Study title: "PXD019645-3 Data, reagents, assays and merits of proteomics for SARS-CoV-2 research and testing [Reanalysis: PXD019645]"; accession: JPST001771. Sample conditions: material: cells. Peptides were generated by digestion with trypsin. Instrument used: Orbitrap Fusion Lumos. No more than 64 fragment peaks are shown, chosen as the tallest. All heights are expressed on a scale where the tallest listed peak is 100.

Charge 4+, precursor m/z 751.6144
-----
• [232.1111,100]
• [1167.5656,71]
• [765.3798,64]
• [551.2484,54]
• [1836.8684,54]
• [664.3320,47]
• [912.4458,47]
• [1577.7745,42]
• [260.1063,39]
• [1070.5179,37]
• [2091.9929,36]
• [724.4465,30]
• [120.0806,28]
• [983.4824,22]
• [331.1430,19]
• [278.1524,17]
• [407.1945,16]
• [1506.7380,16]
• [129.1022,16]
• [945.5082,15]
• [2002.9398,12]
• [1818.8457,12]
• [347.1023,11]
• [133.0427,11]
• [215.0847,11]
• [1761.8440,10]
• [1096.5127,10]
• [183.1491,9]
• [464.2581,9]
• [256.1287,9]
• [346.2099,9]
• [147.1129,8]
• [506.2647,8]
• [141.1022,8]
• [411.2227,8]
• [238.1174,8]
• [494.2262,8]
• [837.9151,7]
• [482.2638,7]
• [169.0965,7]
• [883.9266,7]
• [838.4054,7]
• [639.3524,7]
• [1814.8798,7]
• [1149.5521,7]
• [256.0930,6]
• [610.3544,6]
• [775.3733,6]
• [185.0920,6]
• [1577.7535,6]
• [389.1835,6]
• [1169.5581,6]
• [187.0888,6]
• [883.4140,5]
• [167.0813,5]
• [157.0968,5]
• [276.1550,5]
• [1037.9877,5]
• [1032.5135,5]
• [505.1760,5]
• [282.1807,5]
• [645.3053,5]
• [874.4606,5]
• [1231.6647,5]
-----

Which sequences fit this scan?
#1 C(cam)VAC(cam)DASKPTHKPIAEAPSAFTLGSEMK 99%

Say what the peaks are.
147.1129: y1, 278.1524: y2, 407.1945: y3, 494.2262: y4, 551.2484: y5, 664.3320: y6, 765.3798: y7, 912.4458: y8, 983.4824: y9, 1070.5179: y10, 1167.5656: y11, 260.1063: b2, 331.1430: b3, 883.4140: b16++, 1836.8684: b17, 645.3053: b18+++, 2091.9929: b20, 129.1022: y1-H2O, 389.1835: y3-H2O, 1149.5521: y11-H2O, 1818.8457: b17-H2O, 2002.9398: b19-H2O, 1037.9877: b20-NH3++, 133.0427: a1, 232.1111: a2, 141.1022: internal-AP-CO, 157.0968: internal-PS-CO, 167.0813: internal-PS-H2O, 169.0965: internal-AP, 185.0920: internal-PS, 238.1174: internal-APS-H2O, 256.1287: internal-APS, 282.1807: internal-PIA, 347.1023: internal-AC(cam)D, 411.2227: internal-PIAE, 464.2581: internal-KPTH, 120.0806: imm F

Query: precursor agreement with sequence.
Error -0.5 ppm vs. calculated m/z 751.6148.

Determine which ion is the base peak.
At m/z 232.1111: a2, corresponding to the first 2 residues (CV), charge 1+, minus CO.

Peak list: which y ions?
y1, y2, y3, y4, y5, y6, y7, y8, y9, y10 and y11.